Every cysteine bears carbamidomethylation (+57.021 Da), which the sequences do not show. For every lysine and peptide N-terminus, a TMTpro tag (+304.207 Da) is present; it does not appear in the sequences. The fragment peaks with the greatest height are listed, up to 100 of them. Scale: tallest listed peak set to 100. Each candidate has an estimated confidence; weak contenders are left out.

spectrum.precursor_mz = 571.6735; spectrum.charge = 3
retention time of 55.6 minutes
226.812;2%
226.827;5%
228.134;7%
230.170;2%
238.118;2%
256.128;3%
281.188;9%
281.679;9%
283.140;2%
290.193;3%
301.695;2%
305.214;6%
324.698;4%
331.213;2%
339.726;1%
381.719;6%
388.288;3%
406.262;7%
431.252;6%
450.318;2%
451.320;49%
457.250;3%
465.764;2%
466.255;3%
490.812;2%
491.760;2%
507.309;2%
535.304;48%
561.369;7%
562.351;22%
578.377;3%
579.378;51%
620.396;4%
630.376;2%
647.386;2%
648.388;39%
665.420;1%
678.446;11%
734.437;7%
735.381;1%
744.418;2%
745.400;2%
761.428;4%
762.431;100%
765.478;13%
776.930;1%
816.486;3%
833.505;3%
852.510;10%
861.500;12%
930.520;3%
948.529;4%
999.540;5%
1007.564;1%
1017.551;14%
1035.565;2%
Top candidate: TELNVSSVQK
Conf.: high, 99%
PTMs: only the fixed ones
Chemical formula: C62[13C]14H131N15[15N]4O24
Calculated mass: 1711.9965 Da
Matched intensity: 85%
Protein: DNA topoisomerase (ATP-hydrolyzing) (top6A, Q6MJB7)
Protein positions: 65-74
Taxon: Bdellovibrio bacteriovorus
Measured neutral mass: 1711.999 Da
Order not shown by the fragments: none
Peak labels:
762.43,b4
579.38,y2
451.32,y1
535.30,b2
648.39,b3
562.35,y2-NH3
1017.55,b7-H2O
765.48,y4
861.50,b5
678.45,y3
852.51,y5
281.68,y2-NH3^2
228.13,int LN
734.44,a4
561.37,y2-H2O
406.26,b1
305.21,intact tag
948.53,b6
620.40,a3
833.51,a5
930.52,b6-H2O
290.19,y2^2
1035.57,b7
630.38,b3-H2O
507.31,a2
745.40,b4-NH3
744.42,b4-H2O
331.21,y3-NH3^2
339.73,y3^2
1007.56,a7

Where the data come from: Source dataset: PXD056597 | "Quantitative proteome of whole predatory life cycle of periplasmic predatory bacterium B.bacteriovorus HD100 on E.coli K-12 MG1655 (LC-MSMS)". Sample species: Bdellovibrio bacteriovorus HD100. Sample details: strain: HD100 and K-12 MG1655; material: cell pellet; genotype: wild type; medium: Ca/HEPES buffer. The proteins had been digested by trypsin. Mass spectrometer used: Orbitrap Fusion Lumos.